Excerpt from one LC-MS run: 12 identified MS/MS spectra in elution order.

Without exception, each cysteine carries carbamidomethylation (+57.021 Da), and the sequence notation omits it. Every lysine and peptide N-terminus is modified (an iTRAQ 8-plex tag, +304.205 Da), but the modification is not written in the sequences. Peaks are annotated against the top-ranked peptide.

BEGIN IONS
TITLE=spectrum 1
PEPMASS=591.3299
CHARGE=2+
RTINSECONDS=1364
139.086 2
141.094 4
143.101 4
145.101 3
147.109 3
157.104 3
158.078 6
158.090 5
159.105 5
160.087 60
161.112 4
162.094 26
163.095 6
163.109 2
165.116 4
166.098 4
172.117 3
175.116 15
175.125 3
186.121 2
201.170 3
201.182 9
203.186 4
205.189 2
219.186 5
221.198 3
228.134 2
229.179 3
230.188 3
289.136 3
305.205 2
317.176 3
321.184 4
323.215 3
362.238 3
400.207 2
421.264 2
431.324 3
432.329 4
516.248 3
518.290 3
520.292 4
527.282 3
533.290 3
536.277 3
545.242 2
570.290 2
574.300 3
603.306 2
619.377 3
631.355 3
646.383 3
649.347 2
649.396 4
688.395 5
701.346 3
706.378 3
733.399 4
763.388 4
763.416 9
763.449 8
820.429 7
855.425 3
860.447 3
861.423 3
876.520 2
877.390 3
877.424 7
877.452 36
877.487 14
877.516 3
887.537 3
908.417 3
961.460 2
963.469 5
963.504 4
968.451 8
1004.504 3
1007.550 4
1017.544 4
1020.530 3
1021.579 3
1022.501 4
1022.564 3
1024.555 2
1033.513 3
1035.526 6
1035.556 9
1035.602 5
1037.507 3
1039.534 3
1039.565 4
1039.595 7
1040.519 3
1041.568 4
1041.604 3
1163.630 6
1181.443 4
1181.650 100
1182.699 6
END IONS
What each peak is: y1 at 175.116; y4 at 533.290; y5 at 646.383; y6 at 733.399; y7 at 820.429; b1 at 362.238; b5 at 763.416; b6 at 876.520; b7 at 1007.550; y1-NH3 at 158.090; y2-NH3 at 289.136; b3-H2O at 518.290; a2 at 421.264
Matches:
* GSSLNIMR [0.90]
Formula: C42[13C]7H88N15[15N]O15S
Monoisotopic mass: 1180.6541 Da
Mass error: -7.5 ppm
Measured neutral mass: 1180.645 Da
Order not fixed by the main ion series: none

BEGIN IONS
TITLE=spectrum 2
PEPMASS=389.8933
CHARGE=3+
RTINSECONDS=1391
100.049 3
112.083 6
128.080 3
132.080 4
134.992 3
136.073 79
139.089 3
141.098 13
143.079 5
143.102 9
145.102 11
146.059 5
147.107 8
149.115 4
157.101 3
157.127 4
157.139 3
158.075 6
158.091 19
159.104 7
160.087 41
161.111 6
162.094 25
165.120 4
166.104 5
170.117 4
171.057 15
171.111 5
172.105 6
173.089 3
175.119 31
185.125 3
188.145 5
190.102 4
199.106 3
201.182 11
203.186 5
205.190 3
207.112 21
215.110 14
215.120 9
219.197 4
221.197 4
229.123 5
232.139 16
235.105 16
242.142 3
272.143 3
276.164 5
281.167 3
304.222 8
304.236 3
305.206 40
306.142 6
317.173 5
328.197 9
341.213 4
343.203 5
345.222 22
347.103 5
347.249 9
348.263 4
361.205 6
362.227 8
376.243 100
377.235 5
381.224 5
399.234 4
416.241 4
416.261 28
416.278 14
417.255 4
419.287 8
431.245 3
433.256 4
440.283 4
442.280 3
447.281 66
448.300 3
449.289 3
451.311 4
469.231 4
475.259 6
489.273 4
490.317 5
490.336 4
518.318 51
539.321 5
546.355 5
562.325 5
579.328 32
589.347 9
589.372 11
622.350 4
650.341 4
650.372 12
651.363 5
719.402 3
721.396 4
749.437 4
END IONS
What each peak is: y1 at 175.119; y2 at 232.139; y3 at 345.222; y4 at 416.261; y5 at 579.328; y6 at 650.372; y7 at 721.396; y7^2 at 361.205; b1 at 376.243; b2 at 447.281; b3 at 518.318; b4 at 589.372; y1-NH3 at 158.091; y2-NH3 at 215.110; y3-NH3 at 328.197; y4-NH3 at 399.234; y6-NH3^2 at 317.173; a2 at 419.287; a3 at 490.336; int LG at 171.111; int AY-CO at 207.112; int AY at 235.105; int AAY at 306.142; immonium Y at 136.073
Matches:
* AAAAYALGR [0.99]
Formula: C45[13C]7H86N15[15N]O14
Monoisotopic mass: 1166.6715 Da
Mass error: -11.4 ppm
Measured neutral mass: 1166.658 Da
Order not fixed by the main ion series: none

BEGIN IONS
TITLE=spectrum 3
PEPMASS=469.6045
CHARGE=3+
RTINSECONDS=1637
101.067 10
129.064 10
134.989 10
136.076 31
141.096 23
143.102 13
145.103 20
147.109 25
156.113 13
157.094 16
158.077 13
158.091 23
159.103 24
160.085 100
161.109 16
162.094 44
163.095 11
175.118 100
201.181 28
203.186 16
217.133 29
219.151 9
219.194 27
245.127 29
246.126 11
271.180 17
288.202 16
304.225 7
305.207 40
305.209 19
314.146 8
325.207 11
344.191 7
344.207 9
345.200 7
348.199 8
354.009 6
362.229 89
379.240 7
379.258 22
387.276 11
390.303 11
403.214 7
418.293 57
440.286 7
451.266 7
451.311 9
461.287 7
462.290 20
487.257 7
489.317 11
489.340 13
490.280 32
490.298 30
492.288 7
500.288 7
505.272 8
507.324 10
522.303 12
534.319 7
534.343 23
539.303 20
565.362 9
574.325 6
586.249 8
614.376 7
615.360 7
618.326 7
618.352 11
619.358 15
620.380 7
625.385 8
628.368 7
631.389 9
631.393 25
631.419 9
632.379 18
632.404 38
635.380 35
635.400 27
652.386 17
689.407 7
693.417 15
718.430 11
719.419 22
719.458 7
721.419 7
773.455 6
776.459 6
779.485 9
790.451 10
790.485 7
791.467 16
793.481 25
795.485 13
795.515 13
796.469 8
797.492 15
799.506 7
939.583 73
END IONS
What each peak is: y1 at 175.118; y2 at 288.202; y3 at 387.276; y4 at 534.343; y5 at 631.393; y6 at 718.430; b1 at 362.229; b2 at 490.298; b3 at 618.352; y1-NH3 at 158.091; y2-NH3 at 271.180; y5-NH3 at 614.376; a2 at 462.290
Matches:
* GQQASPFVLR [0.99]
Formula: C56[13C]7H103N18[15N]O17
Monoisotopic mass: 1405.7985 Da
Mass error: -4.8 ppm
Measured neutral mass: 1405.792 Da
Order not fixed by the main ion series: none

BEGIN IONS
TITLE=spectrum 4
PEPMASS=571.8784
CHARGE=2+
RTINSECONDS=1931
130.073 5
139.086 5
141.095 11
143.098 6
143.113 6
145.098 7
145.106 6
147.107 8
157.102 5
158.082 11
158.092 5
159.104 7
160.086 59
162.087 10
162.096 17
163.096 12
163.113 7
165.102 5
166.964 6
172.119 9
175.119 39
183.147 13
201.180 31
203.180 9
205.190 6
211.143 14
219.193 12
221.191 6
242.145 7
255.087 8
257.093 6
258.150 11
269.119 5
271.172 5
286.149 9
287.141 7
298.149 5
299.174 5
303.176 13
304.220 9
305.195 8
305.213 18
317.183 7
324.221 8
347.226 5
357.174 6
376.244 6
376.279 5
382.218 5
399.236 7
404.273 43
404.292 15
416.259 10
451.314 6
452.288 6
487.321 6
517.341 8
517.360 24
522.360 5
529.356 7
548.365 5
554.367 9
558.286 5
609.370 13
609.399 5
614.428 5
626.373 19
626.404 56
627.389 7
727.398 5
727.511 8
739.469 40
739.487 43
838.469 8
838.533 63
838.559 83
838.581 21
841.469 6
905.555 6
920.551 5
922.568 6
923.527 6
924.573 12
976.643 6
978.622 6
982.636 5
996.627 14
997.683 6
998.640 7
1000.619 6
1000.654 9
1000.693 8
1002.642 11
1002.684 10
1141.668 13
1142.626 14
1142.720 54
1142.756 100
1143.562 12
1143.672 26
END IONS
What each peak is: y1 at 175.119; y2 at 303.176; y3 at 416.259; y5 at 626.404; y6 at 739.487; b1 at 404.273; b2 at 517.360; b3 at 614.428; b4 at 727.511; y1-NH3 at 158.092; y2-NH3 at 286.149; y3-NH3 at 399.236; y5-NH3 at 609.370; y5-NH3^2 at 305.195; prec at 1142.756; int PIIQ at 452.288; whole tag at 305.213
Matches:
* VLPIIQR [0.95]
Formula: C46[13C]7H95N14[15N]O12
Monoisotopic mass: 1141.7490 Da
Mass error: -5.9 ppm
Measured neutral mass: 1141.742 Da
Order not fixed by the main ion series: none

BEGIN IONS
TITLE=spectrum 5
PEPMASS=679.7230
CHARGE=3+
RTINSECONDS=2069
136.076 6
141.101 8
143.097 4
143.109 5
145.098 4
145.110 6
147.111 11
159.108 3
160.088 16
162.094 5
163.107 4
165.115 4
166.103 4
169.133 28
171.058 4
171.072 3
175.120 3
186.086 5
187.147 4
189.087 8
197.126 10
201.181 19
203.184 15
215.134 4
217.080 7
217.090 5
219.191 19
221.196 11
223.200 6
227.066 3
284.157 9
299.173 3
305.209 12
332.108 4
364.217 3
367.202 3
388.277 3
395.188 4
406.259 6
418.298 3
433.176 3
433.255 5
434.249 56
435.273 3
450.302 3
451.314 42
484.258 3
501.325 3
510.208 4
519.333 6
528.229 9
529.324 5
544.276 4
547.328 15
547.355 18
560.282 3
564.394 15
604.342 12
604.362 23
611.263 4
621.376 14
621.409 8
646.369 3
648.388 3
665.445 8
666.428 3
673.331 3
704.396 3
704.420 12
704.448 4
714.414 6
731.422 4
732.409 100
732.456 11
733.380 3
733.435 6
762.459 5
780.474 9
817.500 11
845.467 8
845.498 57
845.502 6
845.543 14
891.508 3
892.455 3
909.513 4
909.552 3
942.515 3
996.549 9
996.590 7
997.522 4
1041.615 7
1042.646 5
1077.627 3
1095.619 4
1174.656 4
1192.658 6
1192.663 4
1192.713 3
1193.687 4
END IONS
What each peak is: y1 at 451.314; y2 at 564.394; y3 at 665.445; y4 at 780.474; y5 at 909.513; y6 at 996.549; y7 at 1095.619; y8 at 1192.663; b1 at 434.249; b2 at 547.328; b3 at 604.362; b4 at 732.409; b5 at 845.502; b7 at 1041.615; y4-H2O at 762.459; y5-H2O at 891.508; y7-H2O at 1077.627; y8-H2O at 1174.656; b2-H2O at 529.324; b4-H2O at 714.414; a1 at 406.259; a2 at 519.333; a4 at 704.420; a5 at 817.500; int PVS at 284.157; int SED at 332.108; int PVSED at 528.229; whole tag at 305.209
Matches:
* EIGQLPVSEDTLK [0.99]
Formula: C76[13C]14H153N21[15N]2O29
Monoisotopic mass: 2036.1615 Da
Mass error: -7.0 ppm
Measured neutral mass: 2036.147 Da
Order not fixed by the main ion series: none

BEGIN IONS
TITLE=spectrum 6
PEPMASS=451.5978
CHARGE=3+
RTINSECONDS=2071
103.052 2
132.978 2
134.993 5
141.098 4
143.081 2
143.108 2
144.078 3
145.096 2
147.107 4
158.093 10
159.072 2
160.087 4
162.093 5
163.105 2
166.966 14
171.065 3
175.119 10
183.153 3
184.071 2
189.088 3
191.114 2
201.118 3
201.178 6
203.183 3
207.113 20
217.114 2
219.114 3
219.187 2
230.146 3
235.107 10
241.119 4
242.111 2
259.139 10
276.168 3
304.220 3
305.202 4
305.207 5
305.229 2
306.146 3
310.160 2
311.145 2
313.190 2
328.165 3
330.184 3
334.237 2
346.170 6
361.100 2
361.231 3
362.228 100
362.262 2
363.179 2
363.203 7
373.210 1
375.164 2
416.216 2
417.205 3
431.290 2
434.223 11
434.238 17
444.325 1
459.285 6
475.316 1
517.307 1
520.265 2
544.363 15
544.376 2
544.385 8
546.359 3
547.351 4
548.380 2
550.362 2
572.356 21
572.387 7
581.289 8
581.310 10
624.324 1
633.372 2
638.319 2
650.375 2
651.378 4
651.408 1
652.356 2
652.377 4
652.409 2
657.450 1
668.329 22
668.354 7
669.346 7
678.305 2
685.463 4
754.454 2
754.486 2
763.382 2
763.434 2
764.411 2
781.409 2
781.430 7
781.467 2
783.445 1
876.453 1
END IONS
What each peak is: y1 at 175.119; y2 at 276.168; y3 at 363.203; y4 at 434.238; y5 at 581.310; y6 at 668.329; y7 at 781.430; b1 at 362.228; b2 at 459.285; b4 at 685.463; y1-NH3 at 158.093; y2-NH3 at 259.139; y3-NH3 at 346.170; y4-NH3 at 417.205; y7-NH3 at 764.411; b5-H2O at 754.486; a1 at 334.237; a2 at 431.290; a3 at 544.376; int ST at 189.088; int SF-CO at 207.113; int FA at 219.114; int SF at 235.107; int SFA at 306.146
Matches:
* GPILSFASTR [0.99]
Formula: C54[13C]7H101N16[15N]O17
Monoisotopic mass: 1351.7767 Da
Mass error: -3.8 ppm
Measured neutral mass: 1351.772 Da
Order not fixed by the main ion series: none

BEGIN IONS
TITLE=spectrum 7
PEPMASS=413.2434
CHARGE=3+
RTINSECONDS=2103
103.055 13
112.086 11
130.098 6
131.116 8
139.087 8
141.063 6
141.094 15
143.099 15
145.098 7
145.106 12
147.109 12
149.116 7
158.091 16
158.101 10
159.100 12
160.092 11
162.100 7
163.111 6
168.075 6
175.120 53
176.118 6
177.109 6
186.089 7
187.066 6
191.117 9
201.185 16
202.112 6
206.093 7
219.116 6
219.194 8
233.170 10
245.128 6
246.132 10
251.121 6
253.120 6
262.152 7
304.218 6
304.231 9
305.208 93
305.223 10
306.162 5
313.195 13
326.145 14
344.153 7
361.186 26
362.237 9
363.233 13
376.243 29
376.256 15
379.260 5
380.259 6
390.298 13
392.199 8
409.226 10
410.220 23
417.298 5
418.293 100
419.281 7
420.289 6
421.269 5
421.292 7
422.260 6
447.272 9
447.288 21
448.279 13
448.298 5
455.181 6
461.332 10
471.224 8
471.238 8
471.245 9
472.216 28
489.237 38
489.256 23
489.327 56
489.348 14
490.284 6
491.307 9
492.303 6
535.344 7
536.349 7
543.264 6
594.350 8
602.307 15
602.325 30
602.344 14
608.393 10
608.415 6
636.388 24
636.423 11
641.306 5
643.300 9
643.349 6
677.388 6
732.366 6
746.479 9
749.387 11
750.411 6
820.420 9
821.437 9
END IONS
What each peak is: y1 at 175.120; y3 at 361.186; y4 at 489.237; y4^2 at 245.128; y5 at 602.325; y6 at 749.387; y7 at 820.420; b1 at 418.293; b2 at 489.327; b3 at 636.388; y1-NH3 at 158.091; y3-NH3 at 344.153; y4-H2O at 471.238; y4-NH3 at 472.216; y6-NH3 at 732.366; a1 at 390.298; a2 at 461.332; a3 at 608.415; immonium R-NH3 at 112.086; whole tag at 305.208
Matches:
* IAFLQGER [0.99]
Formula: C49[13C]7H92N15[15N]O15
Monoisotopic mass: 1236.7133 Da
Mass error: -4.0 ppm
Measured neutral mass: 1236.708 Da
Order not fixed by the main ion series: G6-E7

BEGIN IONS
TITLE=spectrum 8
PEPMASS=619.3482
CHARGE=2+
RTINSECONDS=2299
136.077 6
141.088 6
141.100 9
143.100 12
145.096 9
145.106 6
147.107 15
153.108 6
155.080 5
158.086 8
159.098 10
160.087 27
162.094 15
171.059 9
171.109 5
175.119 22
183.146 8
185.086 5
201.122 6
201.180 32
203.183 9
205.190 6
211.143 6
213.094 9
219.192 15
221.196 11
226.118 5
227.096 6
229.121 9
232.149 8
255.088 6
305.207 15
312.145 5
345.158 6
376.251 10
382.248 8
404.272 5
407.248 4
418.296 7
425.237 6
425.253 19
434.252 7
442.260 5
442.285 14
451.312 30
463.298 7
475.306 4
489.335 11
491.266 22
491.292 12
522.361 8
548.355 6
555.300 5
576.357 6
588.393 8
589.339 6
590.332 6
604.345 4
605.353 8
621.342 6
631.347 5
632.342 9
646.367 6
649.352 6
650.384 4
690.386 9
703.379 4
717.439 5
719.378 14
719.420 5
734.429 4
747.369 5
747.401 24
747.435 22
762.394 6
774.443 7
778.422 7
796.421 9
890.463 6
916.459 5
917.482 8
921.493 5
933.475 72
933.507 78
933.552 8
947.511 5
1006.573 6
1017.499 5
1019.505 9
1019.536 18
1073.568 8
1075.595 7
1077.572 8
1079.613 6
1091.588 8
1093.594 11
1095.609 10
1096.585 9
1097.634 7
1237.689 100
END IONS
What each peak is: y1 at 175.119; y4 at 442.285; y5 at 589.339; y6 at 690.386; y7 at 747.401; b1 at 491.292; b3 at 649.352; b4 at 796.421; b6 at 1006.573; y4-NH3 at 425.253; b3-H2O at 631.347; b4-H2O at 778.422; a1 at 463.298; prec at 1237.689; whole tag at 305.207
Matches:
* WGTFPLGR [0.90]
Formula: C52[13C]7H88N15[15N]O13
Monoisotopic mass: 1236.6922 Da
Mass error: -8.4 ppm
Measured neutral mass: 1236.682 Da
Order not fixed by the main ion series: P5-L6

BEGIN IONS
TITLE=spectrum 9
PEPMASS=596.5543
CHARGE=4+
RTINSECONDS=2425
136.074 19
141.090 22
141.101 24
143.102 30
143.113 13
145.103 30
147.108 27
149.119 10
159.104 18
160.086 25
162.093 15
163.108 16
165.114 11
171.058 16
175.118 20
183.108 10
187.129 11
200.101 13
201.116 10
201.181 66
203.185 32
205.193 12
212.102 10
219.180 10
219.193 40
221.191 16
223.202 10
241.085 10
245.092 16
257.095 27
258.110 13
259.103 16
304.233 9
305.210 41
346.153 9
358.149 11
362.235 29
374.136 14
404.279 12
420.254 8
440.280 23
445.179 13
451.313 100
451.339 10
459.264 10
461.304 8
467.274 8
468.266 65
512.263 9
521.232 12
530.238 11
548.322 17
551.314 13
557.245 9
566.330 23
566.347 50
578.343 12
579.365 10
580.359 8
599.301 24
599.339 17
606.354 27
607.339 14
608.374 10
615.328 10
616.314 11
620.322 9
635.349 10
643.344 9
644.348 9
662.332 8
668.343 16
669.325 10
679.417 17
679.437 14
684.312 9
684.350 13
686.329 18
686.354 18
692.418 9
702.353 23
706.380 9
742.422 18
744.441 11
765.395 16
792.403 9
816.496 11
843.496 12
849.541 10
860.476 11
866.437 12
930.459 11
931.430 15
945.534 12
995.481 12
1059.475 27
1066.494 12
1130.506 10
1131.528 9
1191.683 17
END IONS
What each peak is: y1 at 451.313; y2 at 566.347; y3 at 679.437; y5 at 849.541; b3 at 686.354; b6 at 1059.475; b7 at 1130.506; y11-NH3^2 at 792.403; b3-H2O at 668.343; b4-H2O at 765.395; b5-CH4SO at 866.437; b6-CH4SO at 995.481; a1 at 440.280; immonium Y at 136.074
Matches:
* YMSPM(+15.99)EAQEFGILDK [0.99]
Formula: C92[13C]14H167N23[15N]2O32S2
Monoisotopic mass: 2382.2061 Da
Mass error: -7.5 ppm
Measured neutral mass: 2382.188 Da
Order not fixed by the main ion series: Y1-S3, P4-E6, Q8-F10, G11-I12

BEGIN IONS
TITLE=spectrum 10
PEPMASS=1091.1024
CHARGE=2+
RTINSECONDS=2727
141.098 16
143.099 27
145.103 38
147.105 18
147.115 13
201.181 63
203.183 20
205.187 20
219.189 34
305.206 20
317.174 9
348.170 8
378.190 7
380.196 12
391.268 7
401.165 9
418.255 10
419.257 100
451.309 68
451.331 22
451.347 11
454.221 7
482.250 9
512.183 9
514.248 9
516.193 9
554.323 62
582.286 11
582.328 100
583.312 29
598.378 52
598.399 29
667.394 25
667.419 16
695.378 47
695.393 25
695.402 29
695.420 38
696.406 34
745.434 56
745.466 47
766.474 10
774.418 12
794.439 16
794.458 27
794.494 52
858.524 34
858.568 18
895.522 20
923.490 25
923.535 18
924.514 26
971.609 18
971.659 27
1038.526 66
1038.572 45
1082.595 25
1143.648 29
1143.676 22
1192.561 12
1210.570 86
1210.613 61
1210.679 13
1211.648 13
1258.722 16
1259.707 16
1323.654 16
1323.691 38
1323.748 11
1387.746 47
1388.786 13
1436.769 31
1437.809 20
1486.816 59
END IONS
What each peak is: y1 at 451.309; y2 at 598.378; y3 at 745.466; y4 at 858.524; y5 at 971.609; y7 at 1143.676; y8 at 1258.722; y9 at 1387.746; y10 at 1486.816; b1 at 419.257; b2 at 582.328; b3 at 695.402; b4 at 794.458; b6 at 1038.526; b8 at 1210.570; b9 at 1323.691; b10 at 1436.769; b8-H2O at 1192.561; a1 at 391.268; a2 at 554.323; a3 at 667.419; a4 at 766.474; prec-NH3^2 at 1082.595; int VEDG at 401.165
Matches:
* NYIVEDGDIIFFK [0.99]
Formula: C89[13C]14H157N21[15N]2O28
Monoisotopic mass: 2180.1979 Da
Mass error: -3.5 ppm
Measured neutral mass: 2180.190 Da
Order not fixed by the main ion series: G7-D8

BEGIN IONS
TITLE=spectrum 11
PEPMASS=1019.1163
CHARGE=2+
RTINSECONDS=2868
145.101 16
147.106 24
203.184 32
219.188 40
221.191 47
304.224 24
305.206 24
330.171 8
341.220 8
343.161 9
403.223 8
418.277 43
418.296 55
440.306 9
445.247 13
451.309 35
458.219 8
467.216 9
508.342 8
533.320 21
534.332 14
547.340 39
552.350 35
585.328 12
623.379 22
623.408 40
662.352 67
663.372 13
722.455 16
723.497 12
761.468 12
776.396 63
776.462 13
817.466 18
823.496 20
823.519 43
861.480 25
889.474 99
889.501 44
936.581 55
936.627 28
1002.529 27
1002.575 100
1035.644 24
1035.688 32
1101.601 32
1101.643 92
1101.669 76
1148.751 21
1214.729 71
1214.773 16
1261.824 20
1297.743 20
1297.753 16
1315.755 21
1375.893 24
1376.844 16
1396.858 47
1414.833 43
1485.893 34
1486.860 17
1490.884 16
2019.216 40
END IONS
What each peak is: y3 at 623.408; y5 at 823.519; y7 at 1035.688; y8 at 1148.751; y9 at 1261.824; y10 at 1375.893; y11 at 1490.884; b1 at 418.296; b2 at 547.340; b4 at 776.396; b5 at 889.501; b6 at 1002.575; b7 at 1101.643; b8 at 1214.729; b9 at 1315.755; b10 at 1414.833; b11 at 1485.893; b9-H2O at 1297.753; b10-H2O at 1396.858; int NLL at 341.220; int DNL at 343.161
Matches:
* LEDNLLVLTVATK [0.99]
Formula: C78[13C]14H161N21[15N]2O27
Monoisotopic mass: 2036.2343 Da
Mass error: -8.0 ppm
Measured neutral mass: 2036.218 Da
Order not fixed by the main ion series: T12-K13

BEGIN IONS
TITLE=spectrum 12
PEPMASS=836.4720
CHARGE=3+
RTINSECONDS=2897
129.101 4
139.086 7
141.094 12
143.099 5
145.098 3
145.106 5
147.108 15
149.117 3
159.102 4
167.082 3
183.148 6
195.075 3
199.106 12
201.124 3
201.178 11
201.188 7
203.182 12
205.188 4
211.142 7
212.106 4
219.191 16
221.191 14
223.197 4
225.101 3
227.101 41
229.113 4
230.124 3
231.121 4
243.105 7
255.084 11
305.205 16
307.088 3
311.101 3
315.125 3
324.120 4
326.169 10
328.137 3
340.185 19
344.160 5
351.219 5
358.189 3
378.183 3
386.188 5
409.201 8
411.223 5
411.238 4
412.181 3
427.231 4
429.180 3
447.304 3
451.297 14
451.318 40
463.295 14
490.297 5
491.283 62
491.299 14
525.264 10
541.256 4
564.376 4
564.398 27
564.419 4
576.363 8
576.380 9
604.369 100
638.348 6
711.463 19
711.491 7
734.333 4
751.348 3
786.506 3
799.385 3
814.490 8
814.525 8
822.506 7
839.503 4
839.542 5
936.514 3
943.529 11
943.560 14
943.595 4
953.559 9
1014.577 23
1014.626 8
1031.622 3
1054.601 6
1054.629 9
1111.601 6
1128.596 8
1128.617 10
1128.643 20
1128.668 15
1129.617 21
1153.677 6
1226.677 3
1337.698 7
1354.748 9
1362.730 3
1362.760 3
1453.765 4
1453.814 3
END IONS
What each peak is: y1 at 451.318; y2 at 564.398; y3 at 711.463; y4 at 839.542; y5 at 953.559; y6 at 1054.629; y7 at 1153.677; b1 at 491.299; b2 at 604.369; b4 at 814.525; b5 at 943.560; b6 at 1014.577; b7 at 1128.643; b9 at 1354.748; b10 at 1453.814; y4-NH3 at 822.506; y9-NH3 at 1362.760; y14-H2O^2 at 943.529; b7-NH3 at 1111.601; b9-NH3 at 1337.698; a1 at 463.295; a2 at 576.380; int TNQ at 344.160; int PLEA at 411.223; int EANP at 412.181
Matches:
* WLPLEANPEVTNQFLK [0.99]
Formula: C103[13C]14H183N27[15N]2O31
Monoisotopic mass: 2506.4045 Da
Mass error: -4.1 ppm
Measured neutral mass: 2506.394 Da
Order not fixed by the main ion series: P3-L4, P8-E9

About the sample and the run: Sampled organism(s): Mus musculus. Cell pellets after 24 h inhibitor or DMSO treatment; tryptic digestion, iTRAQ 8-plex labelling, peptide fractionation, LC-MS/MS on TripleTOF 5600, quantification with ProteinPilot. Experimental condition: material: cultured fibroblast cells; time: 24 h treatment; medium: DMEM with 10% fetal bovine serum; mixed in run: normal NIH-3T3 and Ras-transformed NIH-3T3 cells treated with vehicle (DMSO), geldanamycin, PU-H71 or pochoxime A. The peptides result from digestion with trypsin. The instrument in this experiment was TripleTOF 5600.